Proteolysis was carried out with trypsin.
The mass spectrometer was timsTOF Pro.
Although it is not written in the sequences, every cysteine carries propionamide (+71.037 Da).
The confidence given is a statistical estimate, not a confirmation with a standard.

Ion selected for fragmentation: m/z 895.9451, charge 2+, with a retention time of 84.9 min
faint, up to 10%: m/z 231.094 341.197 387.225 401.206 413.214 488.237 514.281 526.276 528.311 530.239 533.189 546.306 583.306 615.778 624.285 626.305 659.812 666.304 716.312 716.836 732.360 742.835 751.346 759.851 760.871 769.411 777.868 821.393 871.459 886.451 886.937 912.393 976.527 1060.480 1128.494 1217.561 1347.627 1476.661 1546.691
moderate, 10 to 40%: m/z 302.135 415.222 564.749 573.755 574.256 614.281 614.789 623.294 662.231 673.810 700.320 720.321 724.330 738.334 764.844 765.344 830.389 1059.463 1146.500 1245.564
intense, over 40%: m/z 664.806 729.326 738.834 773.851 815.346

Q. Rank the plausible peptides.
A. RPSANCDPFSVTEALI
Assignment confidence: near certain, 99%
Other possibilities: nothing close

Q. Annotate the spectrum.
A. 773.851: b14^2; 729.326: b13-H2O^2; 738.834: b13^2 iso1; 664.806: b12-H2O^2; 815.346: b7; 738.334: b13^2; 614.281: b11-H2O^2; 1245.564: b11; 830.389: b15^2; 673.810: b12^2; 302.135: internal TEA; 1059.463: b9; 623.294: b11^2; 415.222: internal TEAL; 765.344: b14-NH3^2; 564.749: b10-H2O^2; 764.844: b14-H2O^2; 1146.500: b10; 700.320: b6; 573.755: b10^2; 530.239: b9^2; 821.393: b15-H2O^2; 526.276: b5; 886.937: p-H2O^2; 401.206: internal VTEA; 1128.494: b10-H2O; 1546.691: b14; 976.527: y9; 341.197: b3; 546.306: y5; 528.311: y5-H2O; 912.393: b8